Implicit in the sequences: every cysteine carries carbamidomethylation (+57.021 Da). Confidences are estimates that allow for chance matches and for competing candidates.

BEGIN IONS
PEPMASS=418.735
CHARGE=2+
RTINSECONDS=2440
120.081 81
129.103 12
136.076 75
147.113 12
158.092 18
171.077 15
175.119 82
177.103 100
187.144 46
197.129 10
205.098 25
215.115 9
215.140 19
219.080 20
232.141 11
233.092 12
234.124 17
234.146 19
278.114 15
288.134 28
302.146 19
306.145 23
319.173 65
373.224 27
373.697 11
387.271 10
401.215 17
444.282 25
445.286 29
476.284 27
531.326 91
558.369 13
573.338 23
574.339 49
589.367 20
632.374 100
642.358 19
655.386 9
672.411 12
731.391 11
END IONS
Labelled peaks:
ion	m/z
y1	175.119
y2	232.141
y3	319.173
y5	531.326
y6	632.374
b2	205.098
b3	306.145
y1-NH3	158.092
y2-NH3	215.115
y3-NH3	302.146
b3-H2O	288.134
b4-H2O	401.215
a2	177.103
int TL-CO	187.144
int TL-H2O	197.129
int TL	215.140
imm F	120.081
Assignment: GFTLVSGR
Confidence in the match: 98%
Intensity explained: 61%; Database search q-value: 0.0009

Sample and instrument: The analysed material came from Moorella thermoacetica ATCC 39073. Digestion protease: trypsin. MS instrument: Orbitrap Fusion Lumos | fragmentation: HCD.